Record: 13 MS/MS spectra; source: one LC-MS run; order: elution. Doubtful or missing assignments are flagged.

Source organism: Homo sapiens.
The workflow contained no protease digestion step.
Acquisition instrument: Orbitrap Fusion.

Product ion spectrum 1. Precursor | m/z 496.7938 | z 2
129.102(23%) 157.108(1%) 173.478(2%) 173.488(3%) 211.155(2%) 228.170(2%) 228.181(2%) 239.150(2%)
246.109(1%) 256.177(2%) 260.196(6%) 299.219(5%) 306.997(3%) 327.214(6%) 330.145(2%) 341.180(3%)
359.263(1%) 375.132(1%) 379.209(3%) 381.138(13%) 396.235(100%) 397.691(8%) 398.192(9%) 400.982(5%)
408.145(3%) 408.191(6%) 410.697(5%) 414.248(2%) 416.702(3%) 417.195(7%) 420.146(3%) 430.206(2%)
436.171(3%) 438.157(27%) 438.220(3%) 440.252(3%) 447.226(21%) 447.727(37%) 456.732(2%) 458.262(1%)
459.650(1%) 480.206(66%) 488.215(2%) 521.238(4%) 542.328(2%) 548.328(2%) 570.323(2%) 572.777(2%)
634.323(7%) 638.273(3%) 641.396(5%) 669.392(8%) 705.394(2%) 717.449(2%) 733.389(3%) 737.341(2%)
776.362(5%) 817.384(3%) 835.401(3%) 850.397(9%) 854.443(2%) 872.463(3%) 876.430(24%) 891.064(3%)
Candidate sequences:
  KM[+15.9949]SGTIVKI (0.90)
Molecular formula: C43H81N11O13S
Precursor neutral mass: 991.573 Da
Peak assignments:
129.102(23%)[?] 157.108(1%)[?] 173.478(2%)[?] 173.488(3%)[?] 211.155(2%)[?] 228.170(2%)[?] 228.181(2%)[?] 239.150(2%)[?]
246.109(1%)[?] 256.177(2%)[?] 260.196(6%)[y2] 299.219(5%)[?] 306.997(3%)[?] 327.214(6%)[?] 330.145(2%)[?] 341.180(3%)[?]
359.263(1%)[y3] 375.132(1%)[?] 379.209(3%)[?] 381.138(13%)[?] 396.235(100%)[?] 397.691(8%)[?] 398.192(9%)[?] 400.982(5%)[?]
408.145(3%)[?] 408.191(6%)[?] 410.697(5%)[?] 414.248(2%)[?] 416.702(3%)[?] 417.195(7%)[?] 420.146(3%)[?] 430.206(2%)[?]
436.171(3%)[?] 438.157(27%)[?] 438.220(3%)[?] 440.252(3%)[?] 447.226(21%)[?] 447.727(37%)[?] 456.732(2%)[?] 458.262(1%)[?]
459.650(1%)[?] 480.206(66%)[?] 488.215(2%)[?] 521.238(4%)[b5] 542.328(2%)[?] 548.328(2%)[?] 570.323(2%)[b6-CH4SO] 572.777(2%)[?]
634.323(7%)[b6] 638.273(3%)[?] 641.396(5%)[?] 669.392(8%)[b7-CH4SO] 705.394(2%)[a7] 717.449(2%)[y7] 733.389(3%)[b7] 737.341(2%)[?]
776.362(5%)[?] 817.384(3%)[?] 835.401(3%)[?] 850.397(9%)[?] 854.443(2%)[?] 872.463(3%)[?] 876.430(24%)[?] 891.064(3%)[?]

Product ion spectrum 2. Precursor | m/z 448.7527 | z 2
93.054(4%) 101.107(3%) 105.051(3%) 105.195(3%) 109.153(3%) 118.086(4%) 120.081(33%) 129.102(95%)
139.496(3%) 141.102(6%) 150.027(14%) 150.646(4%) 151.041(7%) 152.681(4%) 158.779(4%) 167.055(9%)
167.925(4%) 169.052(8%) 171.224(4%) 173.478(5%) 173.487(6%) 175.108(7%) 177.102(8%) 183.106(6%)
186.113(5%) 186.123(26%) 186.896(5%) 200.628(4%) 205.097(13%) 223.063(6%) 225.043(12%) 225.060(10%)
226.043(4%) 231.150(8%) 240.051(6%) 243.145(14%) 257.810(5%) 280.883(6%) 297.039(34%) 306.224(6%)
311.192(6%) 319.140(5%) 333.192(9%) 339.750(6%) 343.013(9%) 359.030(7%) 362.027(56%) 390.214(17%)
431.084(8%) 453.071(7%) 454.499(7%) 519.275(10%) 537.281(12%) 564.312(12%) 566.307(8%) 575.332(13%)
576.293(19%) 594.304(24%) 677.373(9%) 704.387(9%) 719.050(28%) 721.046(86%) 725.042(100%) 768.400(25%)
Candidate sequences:
  KGFGGKFGV (0.99)
Molecular formula: C43H65N11O10
Precursor neutral mass: 895.491 Da
Peak assignments:
93.054(4%)[?] 101.107(3%)[a1] 105.051(3%)[?] 105.195(3%)[?] 109.153(3%)[?] 118.086(4%)[y1] 120.081(33%)[Imm-F] 129.102(95%)[?]
139.496(3%)[?] 141.102(6%)[?] 150.027(14%)[?] 150.646(4%)[?] 151.041(7%)[?] 152.681(4%)[?] 158.779(4%)[?] 167.055(9%)[?]
167.925(4%)[?] 169.052(8%)[?] 171.224(4%)[?] 173.478(5%)[?] 173.487(6%)[?] 175.108(7%)[y2] 177.102(8%)[?] 183.106(6%)[?]
186.113(5%)[?] 186.123(26%)[b2] 186.896(5%)[?] 200.628(4%)[?] 205.097(13%)[?] 223.063(6%)[?] 225.043(12%)[?] 225.060(10%)[?]
226.043(4%)[?] 231.150(8%)[?] 240.051(6%)[?] 243.145(14%)[?] 257.810(5%)[?] 280.883(6%)[?] 297.039(34%)[?] 306.224(6%)[?]
311.192(6%)[?] 319.140(5%)[?] 333.192(9%)[b3] 339.750(6%)[?] 343.013(9%)[?] 359.030(7%)[?] 362.027(56%)[?] 390.214(17%)[b4]
431.084(8%)[?] 453.071(7%)[?] 454.499(7%)[?] 519.275(10%)[?] 537.281(12%)[?] 564.312(12%)[y6] 566.307(8%)[?] 575.332(13%)[b6]
576.293(19%)[?] 594.304(24%)[?] 677.373(9%)[?] 704.387(9%)[b7-H2O] 719.050(28%)[?] 721.046(86%)[?] 725.042(100%)[?] 768.400(25%)[y8]

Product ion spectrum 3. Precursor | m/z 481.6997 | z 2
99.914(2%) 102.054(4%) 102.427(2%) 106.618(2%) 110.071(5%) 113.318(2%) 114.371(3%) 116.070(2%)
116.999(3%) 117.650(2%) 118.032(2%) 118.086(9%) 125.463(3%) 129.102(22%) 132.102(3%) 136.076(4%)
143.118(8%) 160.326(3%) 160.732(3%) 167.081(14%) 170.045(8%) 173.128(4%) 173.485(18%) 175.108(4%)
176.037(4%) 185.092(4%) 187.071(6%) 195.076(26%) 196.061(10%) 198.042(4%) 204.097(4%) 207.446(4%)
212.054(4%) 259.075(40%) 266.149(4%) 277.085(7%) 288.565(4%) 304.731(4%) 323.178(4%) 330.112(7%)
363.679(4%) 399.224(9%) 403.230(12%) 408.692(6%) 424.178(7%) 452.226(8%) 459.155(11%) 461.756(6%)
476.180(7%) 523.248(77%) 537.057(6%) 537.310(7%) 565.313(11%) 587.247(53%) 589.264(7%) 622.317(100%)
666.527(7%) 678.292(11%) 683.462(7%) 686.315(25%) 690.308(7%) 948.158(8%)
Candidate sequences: none found
Precursor neutral mass: 961.385 Da

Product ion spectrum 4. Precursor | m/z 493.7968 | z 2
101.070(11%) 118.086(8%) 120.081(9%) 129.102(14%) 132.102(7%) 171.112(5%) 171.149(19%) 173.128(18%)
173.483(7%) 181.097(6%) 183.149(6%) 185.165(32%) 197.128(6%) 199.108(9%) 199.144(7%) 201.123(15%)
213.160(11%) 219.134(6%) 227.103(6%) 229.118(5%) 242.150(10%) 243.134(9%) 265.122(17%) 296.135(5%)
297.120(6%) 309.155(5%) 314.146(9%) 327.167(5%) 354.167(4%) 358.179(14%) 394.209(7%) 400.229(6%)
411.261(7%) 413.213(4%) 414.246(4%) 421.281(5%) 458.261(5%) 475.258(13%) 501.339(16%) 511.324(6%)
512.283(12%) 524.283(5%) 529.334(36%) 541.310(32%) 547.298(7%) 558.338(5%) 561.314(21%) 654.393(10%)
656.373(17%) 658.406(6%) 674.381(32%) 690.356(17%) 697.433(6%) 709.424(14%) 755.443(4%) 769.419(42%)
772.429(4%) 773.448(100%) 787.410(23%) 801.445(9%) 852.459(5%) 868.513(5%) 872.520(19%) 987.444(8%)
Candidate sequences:
  KISSLPTQL (0.90)
Molecular formula: C44H79N11O14
Precursor neutral mass: 985.579 Da
Peak assignments:
101.070(11%)[Imm-Q] 118.086(8%)[?] 120.081(9%)[?] 129.102(14%)[?] 132.102(7%)[y1] 171.112(5%)[?] 171.149(19%)[?] 173.128(18%)[?]
173.483(7%)[?] 181.097(6%)[?] 183.149(6%)[?] 185.165(32%)[?] 197.128(6%)[?] 199.108(9%)[?] 199.144(7%)[?] 201.123(15%)[?]
213.160(11%)[?] 219.134(6%)[?] 227.103(6%)[?] 229.118(5%)[?] 242.150(10%)[y2-H2O] 243.134(9%)[y2-NH3] 265.122(17%)[?] 296.135(5%)[?]
297.120(6%)[?] 309.155(5%)[?] 314.146(9%)[?] 327.167(5%)[?] 354.167(4%)[?] 358.179(14%)[?] 394.209(7%)[?] 400.229(6%)[?]
411.261(7%)[?] 413.213(4%)[?] 414.246(4%)[?] 421.281(5%)[?] 458.261(5%)[y4] 475.258(13%)[?] 501.339(16%)[a5] 511.324(6%)[b5-H2O]
512.283(12%)[?] 524.283(5%)[?] 529.334(36%)[b5] 541.310(32%)[?] 547.298(7%)[?] 558.338(5%)[?] 561.314(21%)[?] 654.393(10%)[?]
656.373(17%)[?] 658.406(6%)[?] 674.381(32%)[?] 690.356(17%)[?] 697.433(6%)[?] 709.424(14%)[b7-H2O] 755.443(4%)[?] 769.419(42%)[?]
772.429(4%)[?] 773.448(100%)[?] 787.410(23%)[?] 801.445(9%)[?] 852.459(5%)[?] 868.513(5%)[?] 872.520(19%)[?] 987.444(8%)[?]

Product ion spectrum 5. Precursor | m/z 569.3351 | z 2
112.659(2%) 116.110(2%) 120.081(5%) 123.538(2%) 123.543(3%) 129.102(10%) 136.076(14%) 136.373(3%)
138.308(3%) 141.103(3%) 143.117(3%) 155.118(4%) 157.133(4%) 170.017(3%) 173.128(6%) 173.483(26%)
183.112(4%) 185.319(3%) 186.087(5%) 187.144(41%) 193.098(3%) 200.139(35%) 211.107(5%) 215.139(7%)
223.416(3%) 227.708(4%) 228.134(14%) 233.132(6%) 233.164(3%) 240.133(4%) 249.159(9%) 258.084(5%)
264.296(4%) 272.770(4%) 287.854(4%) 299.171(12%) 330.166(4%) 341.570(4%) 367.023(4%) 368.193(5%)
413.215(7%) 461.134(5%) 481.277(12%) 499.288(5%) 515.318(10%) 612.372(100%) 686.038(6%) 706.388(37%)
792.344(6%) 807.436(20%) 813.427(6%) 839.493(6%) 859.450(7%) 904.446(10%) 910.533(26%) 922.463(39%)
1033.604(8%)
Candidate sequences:
  NLANLPPGTKL (0.90)
Molecular formula: C51H88N14O15
Precursor neutral mass: 1136.656 Da
Peak assignments:
112.659(2%)[?] 116.110(2%)[?] 120.081(5%)[?] 123.538(2%)[?] 123.543(3%)[?] 129.102(10%)[?] 136.076(14%)[?] 136.373(3%)[?]
138.308(3%)[?] 141.103(3%)[?] 143.117(3%)[?] 155.118(4%)[?] 157.133(4%)[?] 170.017(3%)[?] 173.128(6%)[?] 173.483(26%)[?]
183.112(4%)[?] 185.319(3%)[?] 186.087(5%)[?] 187.144(41%)[?] 193.098(3%)[?] 200.139(35%)[a2] 211.107(5%)[b2-NH3] 215.139(7%)[?]
223.416(3%)[?] 227.708(4%)[?] 228.134(14%)[b2] 233.132(6%)[?] 233.164(3%)[?] 240.133(4%)[?] 249.159(9%)[y5-H2O^2] 258.084(5%)[?]
264.296(4%)[?] 272.770(4%)[?] 287.854(4%)[?] 299.171(12%)[b3] 330.166(4%)[?] 341.570(4%)[?] 367.023(4%)[?] 368.193(5%)[?]
413.215(7%)[b4] 461.134(5%)[?] 481.277(12%)[PPGTK internal] 499.288(5%)[?] 515.318(10%)[y5] 612.372(100%)[y6] 686.038(6%)[?] 706.388(37%)[?]
792.344(6%)[?] 807.436(20%)[?] 813.427(6%)[?] 839.493(6%)[y8] 859.450(7%)[?] 904.446(10%)[?] 910.533(26%)[y9] 922.463(39%)[?]
1033.604(8%)[?]

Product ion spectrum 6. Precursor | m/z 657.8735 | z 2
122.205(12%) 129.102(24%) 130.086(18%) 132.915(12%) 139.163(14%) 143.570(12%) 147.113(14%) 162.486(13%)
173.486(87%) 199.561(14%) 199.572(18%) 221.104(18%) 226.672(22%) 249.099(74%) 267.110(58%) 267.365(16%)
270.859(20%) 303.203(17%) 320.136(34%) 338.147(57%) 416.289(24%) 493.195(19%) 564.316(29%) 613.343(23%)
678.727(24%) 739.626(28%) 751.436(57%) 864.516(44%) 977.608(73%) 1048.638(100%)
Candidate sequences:
  EHALLAYTLGVK (0.99)
Molecular formula: C61H99N15O17
Precursor neutral mass: 1313.732 Da
Peak assignments:
122.205(12%)[?] 129.102(24%)[y1-H2O] 130.086(18%)[y1-NH3] 132.915(12%)[?] 139.163(14%)[?] 143.570(12%)[?] 147.113(14%)[y1] 162.486(13%)[?]
173.486(87%)[?] 199.561(14%)[?] 199.572(18%)[?] 221.104(18%)[?] 226.672(22%)[?] 249.099(74%)[b2-H2O] 267.110(58%)[b2] 267.365(16%)[?]
270.859(20%)[?] 303.203(17%)[y3] 320.136(34%)[b3-H2O] 338.147(57%)[b3] 416.289(24%)[y4] 493.195(19%)[?] 564.316(29%)[b5] 613.343(23%)[?]
678.727(24%)[?] 739.626(28%)[?] 751.436(57%)[y7] 864.516(44%)[y8] 977.608(73%)[y9] 1048.638(100%)[y10]

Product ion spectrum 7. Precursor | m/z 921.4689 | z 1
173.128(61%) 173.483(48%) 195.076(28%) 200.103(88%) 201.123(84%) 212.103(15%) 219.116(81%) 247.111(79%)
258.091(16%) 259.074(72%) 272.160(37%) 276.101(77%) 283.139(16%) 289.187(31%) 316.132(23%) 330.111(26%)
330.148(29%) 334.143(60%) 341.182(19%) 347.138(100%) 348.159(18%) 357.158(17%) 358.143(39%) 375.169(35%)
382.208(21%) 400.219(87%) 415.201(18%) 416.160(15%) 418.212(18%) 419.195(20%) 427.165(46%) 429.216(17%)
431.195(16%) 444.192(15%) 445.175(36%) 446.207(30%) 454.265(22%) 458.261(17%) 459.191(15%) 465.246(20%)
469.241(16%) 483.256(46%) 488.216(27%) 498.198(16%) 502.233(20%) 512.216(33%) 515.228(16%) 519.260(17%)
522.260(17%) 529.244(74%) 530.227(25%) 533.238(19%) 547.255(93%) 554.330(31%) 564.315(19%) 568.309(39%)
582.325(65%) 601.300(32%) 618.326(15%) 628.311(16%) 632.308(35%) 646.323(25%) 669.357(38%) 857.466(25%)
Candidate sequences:
  SLAQM[+15.9949]VSGL (0.99)
Molecular formula: C38H68N10O14S
Precursor neutral mass: 920.462 Da
Peak assignments:
173.128(61%)[a2] 173.483(48%)[?] 195.076(28%)[?] 200.103(88%)[?] 201.123(84%)[b2] 212.103(15%)[?] 219.116(81%)[?] 247.111(79%)[?]
258.091(16%)[?] 259.074(72%)[?] 272.160(37%)[b3] 276.101(77%)[?] 283.139(16%)[?] 289.187(31%)[?] 316.132(23%)[M[+15.9949]VS-H2O internal] 330.111(26%)[?]
330.148(29%)[?] 334.143(60%)[M[+15.9949]VS internal] 341.182(19%)[?] 347.138(100%)[AQM[+15.9949] internal] 348.159(18%)[?] 357.158(17%)[?] 358.143(39%)[?] 375.169(35%)[QM[+15.9949]V internal]
382.208(21%)[b4-H2O] 400.219(87%)[b4] 415.201(18%)[?] 416.160(15%)[?] 418.212(18%)[?] 419.195(20%)[?] 427.165(46%)[?] 429.216(17%)[?]
431.195(16%)[?] 444.192(15%)[?] 445.175(36%)[?] 446.207(30%)[AQM[+15.9949]V internal] 454.265(22%)[?] 458.261(17%)[y5-CH4SO] 459.191(15%)[?] 465.246(20%)[?]
469.241(16%)[?] 483.256(46%)[b5-CH4SO] 488.216(27%)[?] 498.198(16%)[?] 502.233(20%)[?] 512.216(33%)[?] 515.228(16%)[?] 519.260(17%)[a5]
522.260(17%)[y5] 529.244(74%)[b5-H2O] 530.227(25%)[b5-NH3] 533.238(19%)[?] 547.255(93%)[b5] 554.330(31%)[?] 564.315(19%)[?] 568.309(39%)[?]
582.325(65%)[b6-CH4SO] 601.300(32%)[?] 618.326(15%)[a6] 628.311(16%)[b6-H2O] 632.308(35%)[y6-H2O] 646.323(25%)[b6] 669.357(38%)[b7-CH4SO] 857.466(25%)[prec-CH4SO]

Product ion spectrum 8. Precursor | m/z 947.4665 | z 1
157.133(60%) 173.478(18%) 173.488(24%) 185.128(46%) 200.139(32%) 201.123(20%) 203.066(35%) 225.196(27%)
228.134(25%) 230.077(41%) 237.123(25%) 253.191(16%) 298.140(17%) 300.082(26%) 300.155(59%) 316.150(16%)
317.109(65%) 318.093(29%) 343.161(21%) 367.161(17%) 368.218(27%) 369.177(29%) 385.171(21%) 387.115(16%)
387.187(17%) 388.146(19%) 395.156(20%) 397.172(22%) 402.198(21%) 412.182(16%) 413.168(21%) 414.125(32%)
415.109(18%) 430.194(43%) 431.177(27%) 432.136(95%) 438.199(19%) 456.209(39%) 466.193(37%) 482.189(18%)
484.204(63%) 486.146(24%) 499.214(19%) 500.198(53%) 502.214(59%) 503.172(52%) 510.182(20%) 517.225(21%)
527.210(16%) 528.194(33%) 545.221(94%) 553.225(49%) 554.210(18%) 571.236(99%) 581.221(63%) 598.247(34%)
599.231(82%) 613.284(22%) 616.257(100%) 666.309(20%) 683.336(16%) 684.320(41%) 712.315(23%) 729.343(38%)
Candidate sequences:
  ALDSDNISL (0.98)
Molecular formula: C39H66N10O17
Precursor neutral mass: 946.459 Da
Peak assignments:
157.133(60%)[a2] 173.478(18%)[?] 173.488(24%)[?] 185.128(46%)[b2] 200.139(32%)[?] 201.123(20%)[y2-H2O] 203.066(35%)[?] 225.196(27%)[?]
228.134(25%)[?] 230.077(41%)[?] 237.123(25%)[?] 253.191(16%)[?] 298.140(17%)[LDS-H2O internal] 300.082(26%)[DSD-H2O internal] 300.155(59%)[b3] 316.150(16%)[LDS internal]
317.109(65%)[SDN internal] 318.093(29%)[DSD internal] 343.161(21%)[DNI internal] 367.161(17%)[?] 368.218(27%)[?] 369.177(29%)[b4-H2O] 385.171(21%)[?] 387.115(16%)[?]
387.187(17%)[b4] 388.146(19%)[?] 395.156(20%)[?] 397.172(22%)[?] 402.198(21%)[?] 412.182(16%)[?] 413.168(21%)[?] 414.125(32%)[?]
415.109(18%)[?] 430.194(43%)[SDNI internal] 431.177(27%)[LDSD internal] 432.136(95%)[DSDN internal] 438.199(19%)[?] 456.209(39%)[?] 466.193(37%)[?] 482.189(18%)[?]
484.204(63%)[b5-H2O] 486.146(24%)[?] 499.214(19%)[?] 500.198(53%)[?] 502.214(59%)[b5] 503.172(52%)[?] 510.182(20%)[?] 517.225(21%)[?]
527.210(16%)[?] 528.194(33%)[?] 545.221(94%)[?] 553.225(49%)[?] 554.210(18%)[?] 571.236(99%)[?] 581.221(63%)[?] 598.247(34%)[b6-H2O]
599.231(82%)[b6-NH3] 613.284(22%)[?] 616.257(100%)[b6] 666.309(20%)[?] 683.336(16%)[?] 684.320(41%)[?] 712.315(23%)[b7-NH3] 729.343(38%)[b7]

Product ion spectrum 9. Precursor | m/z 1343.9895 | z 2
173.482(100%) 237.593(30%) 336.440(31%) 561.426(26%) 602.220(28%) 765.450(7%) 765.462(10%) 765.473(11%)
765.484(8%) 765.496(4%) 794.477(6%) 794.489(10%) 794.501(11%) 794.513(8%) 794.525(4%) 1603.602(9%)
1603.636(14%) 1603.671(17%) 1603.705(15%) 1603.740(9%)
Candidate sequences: no peptide assigned
Precursor neutral mass: 2685.964 Da

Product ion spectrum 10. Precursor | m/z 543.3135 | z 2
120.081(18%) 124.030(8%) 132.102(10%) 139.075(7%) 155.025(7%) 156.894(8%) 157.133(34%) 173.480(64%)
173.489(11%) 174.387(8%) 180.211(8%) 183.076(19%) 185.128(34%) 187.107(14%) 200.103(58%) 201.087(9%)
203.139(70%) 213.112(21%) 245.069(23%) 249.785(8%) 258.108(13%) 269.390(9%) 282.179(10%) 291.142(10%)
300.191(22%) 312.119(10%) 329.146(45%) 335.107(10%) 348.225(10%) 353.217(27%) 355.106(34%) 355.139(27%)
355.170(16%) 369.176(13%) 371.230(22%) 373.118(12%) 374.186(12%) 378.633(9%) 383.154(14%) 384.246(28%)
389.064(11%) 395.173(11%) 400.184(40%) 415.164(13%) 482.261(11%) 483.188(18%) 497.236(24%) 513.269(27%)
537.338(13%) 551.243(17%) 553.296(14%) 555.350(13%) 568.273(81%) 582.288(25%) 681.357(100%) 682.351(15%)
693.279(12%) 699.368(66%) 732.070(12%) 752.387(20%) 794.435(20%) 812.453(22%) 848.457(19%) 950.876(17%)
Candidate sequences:
  AQEAISVLALA (0.98)
Molecular formula: C48H84N12O16
Precursor neutral mass: 1084.612 Da
Peak assignments:
120.081(18%)[?] 124.030(8%)[?] 132.102(10%)[?] 139.075(7%)[?] 155.025(7%)[?] 156.894(8%)[?] 157.133(34%)[?] 173.480(64%)[?]
173.489(11%)[?] 174.387(8%)[?] 180.211(8%)[?] 183.076(19%)[b2-NH3] 185.128(34%)[y2-H2O] 187.107(14%)[?] 200.103(58%)[b2] 201.087(9%)[?]
203.139(70%)[y2] 213.112(21%)[?] 245.069(23%)[?] 249.785(8%)[?] 258.108(13%)[?] 269.390(9%)[?] 282.179(10%)[?] 291.142(10%)[?]
300.191(22%)[ISV internal] 312.119(10%)[b3-NH3] 329.146(45%)[b3] 335.107(10%)[?] 348.225(10%)[?] 353.217(27%)[?] 355.106(34%)[?] 355.139(27%)[?]
355.170(16%)[?] 369.176(13%)[?] 371.230(22%)[AISV internal] 373.118(12%)[?] 374.186(12%)[?] 378.633(9%)[?] 383.154(14%)[b4-NH3] 384.246(28%)[?]
389.064(11%)[?] 395.173(11%)[?] 400.184(40%)[b4] 415.164(13%)[?] 482.261(11%)[?] 483.188(18%)[?] 497.236(24%)[?] 513.269(27%)[b5]
537.338(13%)[?] 551.243(17%)[?] 553.296(14%)[?] 555.350(13%)[y6-H2O] 568.273(81%)[?] 582.288(25%)[b6-H2O] 681.357(100%)[b7-H2O] 682.351(15%)[?]
693.279(12%)[?] 699.368(66%)[b7] 732.070(12%)[?] 752.387(20%)[?] 794.435(20%)[b8-H2O] 812.453(22%)[b8] 848.457(19%)[?] 950.876(17%)[?]

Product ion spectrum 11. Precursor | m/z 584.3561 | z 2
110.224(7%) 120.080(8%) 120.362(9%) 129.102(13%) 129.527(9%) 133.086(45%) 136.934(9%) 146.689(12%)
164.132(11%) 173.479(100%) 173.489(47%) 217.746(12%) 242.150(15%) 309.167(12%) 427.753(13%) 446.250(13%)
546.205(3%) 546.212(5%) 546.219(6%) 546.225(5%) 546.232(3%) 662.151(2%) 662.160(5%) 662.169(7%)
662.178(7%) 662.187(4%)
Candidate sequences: unknown
Precursor neutral mass: 1166.698 Da

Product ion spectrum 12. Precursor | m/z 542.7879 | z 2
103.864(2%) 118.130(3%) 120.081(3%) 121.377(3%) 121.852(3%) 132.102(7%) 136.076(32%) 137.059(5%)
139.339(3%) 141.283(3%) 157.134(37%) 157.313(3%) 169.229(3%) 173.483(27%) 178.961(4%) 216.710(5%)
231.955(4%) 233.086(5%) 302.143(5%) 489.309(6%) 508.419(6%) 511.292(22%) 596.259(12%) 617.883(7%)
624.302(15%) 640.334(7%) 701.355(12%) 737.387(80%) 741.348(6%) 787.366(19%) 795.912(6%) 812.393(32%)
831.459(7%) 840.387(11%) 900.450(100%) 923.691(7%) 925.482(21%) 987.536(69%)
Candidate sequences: unidentified
Precursor neutral mass: 1083.561 Da

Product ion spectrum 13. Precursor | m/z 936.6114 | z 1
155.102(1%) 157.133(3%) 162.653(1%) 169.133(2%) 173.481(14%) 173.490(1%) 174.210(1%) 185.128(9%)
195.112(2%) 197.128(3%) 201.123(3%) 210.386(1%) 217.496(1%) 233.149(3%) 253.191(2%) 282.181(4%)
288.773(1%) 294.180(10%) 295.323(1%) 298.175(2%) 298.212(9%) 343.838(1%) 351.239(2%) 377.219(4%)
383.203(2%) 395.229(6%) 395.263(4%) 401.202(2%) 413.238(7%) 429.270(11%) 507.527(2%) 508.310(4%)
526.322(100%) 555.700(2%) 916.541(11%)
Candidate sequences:
  LALLLPPVT (0.65)
  ALLLPPVTL (0.10)
  LALLLPSLP (0.05)
Another sequence also explains some of the peaks.
Precursor neutral mass: 935.604 Da
Peak assignments for the leading candidate:
155.102(1%)[?] 157.133(3%)[a2] 162.653(1%)[?] 169.133(2%)[PV-CO internal] 173.481(14%)[?] 173.490(1%)[?] 174.210(1%)[?] 185.128(9%)[b2]
195.112(2%)[PP internal] 197.128(3%)[PV internal] 201.123(3%)[y2-H2O] 210.386(1%)[?] 217.496(1%)[?] 233.149(3%)[?] 253.191(2%)[?] 282.181(4%)[?]
288.773(1%)[?] 294.180(10%)[PPV internal] 295.323(1%)[?] 298.175(2%)[y3-H2O] 298.212(9%)[b3] 343.838(1%)[?] 351.239(2%)[?] 377.219(4%)[?]
383.203(2%)[?] 395.229(6%)[y4-H2O] 395.263(4%)[?] 401.202(2%)[?] 413.238(7%)[y4] 429.270(11%)[?] 507.527(2%)[?] 508.310(4%)[y5-H2O]
526.322(100%)[y5] 555.700(2%)[?] 916.541(11%)[?]